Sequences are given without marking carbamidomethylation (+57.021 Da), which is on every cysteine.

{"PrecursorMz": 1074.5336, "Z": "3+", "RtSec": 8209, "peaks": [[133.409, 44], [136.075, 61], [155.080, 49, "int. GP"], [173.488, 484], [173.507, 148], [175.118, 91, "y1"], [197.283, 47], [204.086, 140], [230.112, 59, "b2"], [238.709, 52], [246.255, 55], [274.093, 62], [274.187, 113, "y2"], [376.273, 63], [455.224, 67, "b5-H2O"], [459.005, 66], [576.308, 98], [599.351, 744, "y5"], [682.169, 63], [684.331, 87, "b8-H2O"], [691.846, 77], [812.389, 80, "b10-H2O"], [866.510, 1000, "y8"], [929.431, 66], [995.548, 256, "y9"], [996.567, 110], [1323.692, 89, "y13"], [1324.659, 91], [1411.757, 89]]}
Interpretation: TQGSVSAAAGPVGGGGGAMGGLASGGDVEPGLPVEVR (0.60)
Neutral mass: 3220.579 Da

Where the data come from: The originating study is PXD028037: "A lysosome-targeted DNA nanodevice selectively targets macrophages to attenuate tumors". The specimen is from Mus musculus. Cells lysed in 4% sodium deoxycholate, reduced with DTT, alkylated with iodoacetamide, trypsin digested overnight, SDC removed by TFA precipitation, desalted on Oasis HLB µElution plate; LC-MS/MS on Orbitrap Fusion Lumos. Peptides were produced with trypsin as the protease. The mass spectrometer used was Orbitrap Fusion Lumos, with HCD as the fragmentation method.